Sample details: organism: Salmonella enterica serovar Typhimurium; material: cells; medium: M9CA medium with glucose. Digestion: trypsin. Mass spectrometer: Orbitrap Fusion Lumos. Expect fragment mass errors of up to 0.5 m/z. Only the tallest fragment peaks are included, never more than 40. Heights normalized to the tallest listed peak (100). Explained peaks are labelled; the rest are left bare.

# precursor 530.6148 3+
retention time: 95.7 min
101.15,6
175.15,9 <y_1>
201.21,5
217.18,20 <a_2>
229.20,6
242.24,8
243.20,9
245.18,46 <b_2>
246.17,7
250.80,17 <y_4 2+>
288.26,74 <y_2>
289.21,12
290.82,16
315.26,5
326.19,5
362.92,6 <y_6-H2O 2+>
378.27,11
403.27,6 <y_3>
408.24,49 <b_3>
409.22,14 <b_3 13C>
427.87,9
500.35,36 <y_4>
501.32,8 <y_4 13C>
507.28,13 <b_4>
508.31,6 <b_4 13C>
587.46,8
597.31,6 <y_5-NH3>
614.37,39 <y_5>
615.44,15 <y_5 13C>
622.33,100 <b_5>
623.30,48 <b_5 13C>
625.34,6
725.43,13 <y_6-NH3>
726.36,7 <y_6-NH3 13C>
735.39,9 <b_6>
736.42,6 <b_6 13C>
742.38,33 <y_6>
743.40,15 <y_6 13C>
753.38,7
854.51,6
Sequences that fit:
* [Delta:H(2)C(2)]-FAYVDILQNPDIR (90%)
PTMs: an acetaldehyde adduct on the N-terminus | Calculated mass: 1588.8249 Da | Precursor error: -1.5 ppm | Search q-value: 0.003 | Neutral mass: 1588.823 Da